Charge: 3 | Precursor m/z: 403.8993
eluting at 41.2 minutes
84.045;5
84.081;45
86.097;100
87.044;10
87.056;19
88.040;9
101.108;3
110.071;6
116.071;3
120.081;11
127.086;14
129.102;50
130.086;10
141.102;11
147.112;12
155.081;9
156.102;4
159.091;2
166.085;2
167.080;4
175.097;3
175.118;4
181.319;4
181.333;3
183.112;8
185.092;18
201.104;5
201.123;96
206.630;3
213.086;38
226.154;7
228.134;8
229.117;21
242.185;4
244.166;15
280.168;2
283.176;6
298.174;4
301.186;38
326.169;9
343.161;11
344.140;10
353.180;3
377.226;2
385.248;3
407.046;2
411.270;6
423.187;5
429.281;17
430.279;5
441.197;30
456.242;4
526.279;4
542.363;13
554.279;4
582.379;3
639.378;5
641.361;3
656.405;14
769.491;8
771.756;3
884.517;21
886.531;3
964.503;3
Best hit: PDIDLNLKGPK
Estimated probability: 0.99
Precursor mass error: -0.3 ppm; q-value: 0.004; Source protein: AHNAK nucleoprotein (Ahnak, E9Q616); Species: Mus musculus; Observed mass: 1208.676 Da
What each peak is:
84.045;5 "unknown"
84.081;45 "imm K-NH3"
86.097;100 "imm L/I"
87.044;10 "unknown"
87.056;19 "imm N"
88.040;9 "imm D"
101.108;3 "imm K"
110.071;6 "unknown"
116.071;3 "unknown"
120.081;11 "unknown"
127.086;14 "int. GP-CO"
129.102;50 "y1-H2O"
130.086;10 "y1-NH3"
141.102;11 "unknown"
147.112;12 "y1"
155.081;9 "int. GP"
156.102;4 "unknown"
159.091;2 "unknown"
166.085;2 "unknown"
167.080;4 "unknown"
175.097;3 "unknown"
175.118;4 "unknown"
181.319;4 "unknown"
181.333;3 "unknown"
183.112;8 "unknown"
185.092;18 "a2"
201.104;5 "unknown"
201.123;96 "int. DI-CO"
206.630;3 "y4-NH3^2+"
213.086;38 "b2"
226.154;7 "y2-H2O"
228.134;8 "int. LN"
229.117;21 "int. DI"
242.185;4 "int. LK"
244.166;15 "y2"
280.168;2 "unknown"
283.176;6 "y3-H2O"
298.174;4 "a3"
301.186;38 "y3"
326.169;9 "b3"
343.161;11 "int. DLN"
344.140;10 "unknown"
353.180;3 "unknown"
377.226;2 "unknown"
385.248;3 "y7^2+"
407.046;2 "unknown"
411.270;6 "y4-H2O"
423.187;5 "b4-H2O"
429.281;17 "y4"
430.279;5 "unknown"
441.197;30 "b4"
456.242;4 "int. IDLN"
526.279;4 "unknown"
542.363;13 "y5"
554.279;4 "b5"
582.379;3 "unknown"
639.378;5 "y6-NH3"
641.361;3 "unknown"
656.405;14 "y6"
769.491;8 "y7"
771.756;3 "unknown"
884.517;21 "y8"
886.531;3 "unknown"
964.503;3 "unknown"

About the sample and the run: Taxon: Mus musculus. Digestion protease: trypsin. For these measurements the instrument was Q Exactive.